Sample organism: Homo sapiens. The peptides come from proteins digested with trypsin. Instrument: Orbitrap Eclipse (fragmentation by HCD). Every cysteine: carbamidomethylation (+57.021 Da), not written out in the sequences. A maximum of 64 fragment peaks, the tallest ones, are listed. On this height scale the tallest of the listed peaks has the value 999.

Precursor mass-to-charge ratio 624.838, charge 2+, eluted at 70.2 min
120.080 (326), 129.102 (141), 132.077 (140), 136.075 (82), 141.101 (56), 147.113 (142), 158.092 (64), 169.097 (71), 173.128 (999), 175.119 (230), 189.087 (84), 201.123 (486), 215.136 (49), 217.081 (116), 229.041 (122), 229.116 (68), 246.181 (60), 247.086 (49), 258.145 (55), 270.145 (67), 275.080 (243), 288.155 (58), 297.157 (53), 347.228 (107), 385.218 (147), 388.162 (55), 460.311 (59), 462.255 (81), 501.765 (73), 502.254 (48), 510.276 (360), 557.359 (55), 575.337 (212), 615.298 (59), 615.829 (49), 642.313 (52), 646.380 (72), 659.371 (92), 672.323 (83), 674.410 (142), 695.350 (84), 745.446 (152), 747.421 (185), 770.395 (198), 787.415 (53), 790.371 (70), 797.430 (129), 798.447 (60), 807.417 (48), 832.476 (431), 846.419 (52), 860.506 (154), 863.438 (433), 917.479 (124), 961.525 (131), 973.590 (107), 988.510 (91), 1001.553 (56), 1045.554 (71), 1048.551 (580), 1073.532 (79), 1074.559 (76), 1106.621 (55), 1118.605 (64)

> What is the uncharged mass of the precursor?
1247.661 Da [(m/z − 1.00728) × 2].

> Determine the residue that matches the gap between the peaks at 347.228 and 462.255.
The spacing comes out at 115.027. That corresponds to aspartate (D), residue mass 115.027.

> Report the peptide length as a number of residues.
12 residues.

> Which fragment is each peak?
  147.113 y1
  347.228 y3
  462.255 y4
  575.337 y5
  674.410 y6
  745.446 y7
  832.476 y8
  961.525 y9
  1048.551 y10
  201.123 b2
  288.155 b3
  787.415 b8
  129.102 y1-H2O
  270.145 b3-H2O
  173.128 a2
  615.829 parent-H2O 2+
  189.087 int(SE-CO)
  217.081 int(SE)
  229.116 int(LD)
  258.145 int(SAV)

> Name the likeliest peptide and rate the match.
SLSESAVLDSIK (prob. 99%)

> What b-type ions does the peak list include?
b2, b3 and b8.

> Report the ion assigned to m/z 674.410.
Ion: y6. m/z: 674.410. Corresponds to the last 6 residues (VLDSIK), charge 1+.